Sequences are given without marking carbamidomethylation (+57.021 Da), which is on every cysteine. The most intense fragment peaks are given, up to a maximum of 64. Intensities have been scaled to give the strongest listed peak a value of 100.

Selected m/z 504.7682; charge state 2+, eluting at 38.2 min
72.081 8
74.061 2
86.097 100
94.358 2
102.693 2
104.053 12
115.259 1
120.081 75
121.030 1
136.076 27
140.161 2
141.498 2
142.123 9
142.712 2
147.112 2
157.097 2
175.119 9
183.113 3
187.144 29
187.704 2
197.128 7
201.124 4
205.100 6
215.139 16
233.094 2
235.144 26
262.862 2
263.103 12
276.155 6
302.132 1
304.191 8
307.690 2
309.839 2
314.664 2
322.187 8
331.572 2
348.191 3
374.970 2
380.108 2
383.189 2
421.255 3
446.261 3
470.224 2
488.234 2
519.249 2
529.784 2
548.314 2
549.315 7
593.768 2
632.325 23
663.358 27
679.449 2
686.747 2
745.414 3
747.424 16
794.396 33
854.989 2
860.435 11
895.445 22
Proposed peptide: ITMNQVFR, 99%
Calculated monoisotopic mass: 1007.5222 Da
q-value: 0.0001
Precursor neutral mass: 1007.522 Da
Residues whose order the peaks leave open: none
Explained peaks:
72.081 8 immonium V
74.061 2 immonium T
86.097 100 immonium L/I
94.358 2 n/a
102.693 2 n/a
104.053 12 immonium M
115.259 1 n/a
120.081 75 immonium F
121.030 1 n/a
136.076 27 n/a
140.161 2 n/a
141.498 2 n/a
142.123 9 n/a
142.712 2 n/a
147.112 2 n/a
157.097 2 n/a
175.119 9 y(1)
183.113 3 n/a
187.144 29 a(2)
187.704 2 n/a
197.128 7 b(2)-18
201.124 4 n/a
205.100 6 int(TM-28)
215.139 16 b(2)
233.094 2 int(TM)
235.144 26 n/a
262.862 2 n/a
263.103 12 n/a
276.155 6 n/a
302.132 1 n/a
304.191 8 n/a
307.690 2 n/a
309.839 2 n/a
314.664 2 n/a
322.187 8 y(2)
331.572 2 n/a
348.191 3 n/a
374.970 2 n/a
380.108 2 n/a
383.189 2 n/a
421.255 3 y(3)
446.261 3 n/a
470.224 2 n/a
488.234 2 n/a
519.249 2 n/a
529.784 2 n/a
548.314 2 n/a
549.315 7 y(4)
593.768 2 n/a
632.325 23 n/a
663.358 27 y(5)
679.449 2 n/a
686.747 2 n/a
745.414 3 n/a
747.424 16 n/a
794.396 33 y(6)
854.989 2 n/a
860.435 11 n/a
895.445 22 y(7)

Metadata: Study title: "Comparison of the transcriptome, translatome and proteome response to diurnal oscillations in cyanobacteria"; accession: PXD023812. The analysed material came from Synechocystis sp. PCC 6803 substr. GT-I. Conditions of this sample: strain: PCC 6803 substrain GT-I; material: cells; medium: BG-11; setting: turbidostat photobioreactor, artificial day-night light regime, 7% CO2. The protein sample was treated with trypsin for digestion. Spectra from Q Exactive HF, fragmentation method HCD.